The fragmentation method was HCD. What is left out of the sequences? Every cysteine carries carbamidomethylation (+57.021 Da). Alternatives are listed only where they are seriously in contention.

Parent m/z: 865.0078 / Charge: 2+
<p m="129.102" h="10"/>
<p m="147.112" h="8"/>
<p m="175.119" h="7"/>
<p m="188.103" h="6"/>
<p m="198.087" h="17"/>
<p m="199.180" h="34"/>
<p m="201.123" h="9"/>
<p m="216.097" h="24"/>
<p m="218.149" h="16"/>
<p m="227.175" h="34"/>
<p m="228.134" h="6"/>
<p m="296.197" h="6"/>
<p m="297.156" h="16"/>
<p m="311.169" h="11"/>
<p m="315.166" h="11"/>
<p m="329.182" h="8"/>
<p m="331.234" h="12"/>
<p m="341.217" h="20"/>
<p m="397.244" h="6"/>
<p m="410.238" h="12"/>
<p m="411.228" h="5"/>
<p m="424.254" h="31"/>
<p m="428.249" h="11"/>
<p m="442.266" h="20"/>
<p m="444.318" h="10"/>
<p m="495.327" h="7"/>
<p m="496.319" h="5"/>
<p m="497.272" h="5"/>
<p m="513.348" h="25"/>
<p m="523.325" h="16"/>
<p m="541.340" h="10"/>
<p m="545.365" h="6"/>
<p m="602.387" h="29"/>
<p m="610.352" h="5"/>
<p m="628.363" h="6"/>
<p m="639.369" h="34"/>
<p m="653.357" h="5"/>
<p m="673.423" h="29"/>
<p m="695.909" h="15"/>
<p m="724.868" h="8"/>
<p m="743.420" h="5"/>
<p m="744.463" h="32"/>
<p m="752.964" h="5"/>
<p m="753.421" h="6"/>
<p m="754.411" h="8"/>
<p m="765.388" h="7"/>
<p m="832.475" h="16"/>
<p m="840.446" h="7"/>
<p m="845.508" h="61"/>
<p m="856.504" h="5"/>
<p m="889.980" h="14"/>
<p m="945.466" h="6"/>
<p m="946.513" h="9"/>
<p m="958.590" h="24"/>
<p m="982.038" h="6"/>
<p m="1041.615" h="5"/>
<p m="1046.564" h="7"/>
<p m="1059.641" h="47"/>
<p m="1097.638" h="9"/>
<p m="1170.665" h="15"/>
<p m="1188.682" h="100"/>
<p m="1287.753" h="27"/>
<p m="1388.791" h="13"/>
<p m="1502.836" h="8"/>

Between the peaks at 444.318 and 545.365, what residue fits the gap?
The two peaks differ by 101.047; this matches threonine (T), residue mass 101.048.

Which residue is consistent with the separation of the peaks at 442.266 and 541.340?
Measured gap 99.074 versus residue mass 99.068: a match to valine (V).

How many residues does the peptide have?
The peptide has 17 residues.

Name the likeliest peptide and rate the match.
- LLNTVETLTAAGTLIAK [confident, 99%]

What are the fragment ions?
y1 +K = 147.112, y2 +A = 218.149, y3 +I = 331.234, y4 +L = 444.318, y5 +T = 545.365, y6 +G = 602.387, y7 +A = 673.423, y8 +A = 744.463, y9 +T = 845.508, y10 +L = 958.590, y11 +T = 1059.641, y12 +E = 1188.682, y13 +V = 1287.753, y14 +T = 1388.791, y15 +N = 1502.836, b2 +LL = 227.175, b3 +N = 341.217, b4 +T = 442.266, b5 +V = 541.340, y1-H2O = 129.102, y2-NH3 = 201.123, y12-H2O = 1170.665, b4-H2O = 424.254, b5-H2O = 523.325, a2 = 199.180, int. NT-CO = 188.103, int. NT-H2O = 198.087, int. NT = 216.097, int. LN = 228.134, int. NTV-H2O = 297.156, int. LNT-H2O = 311.169, int. NTV = 315.166, int. LNT = 329.182, int. LNTV = 428.249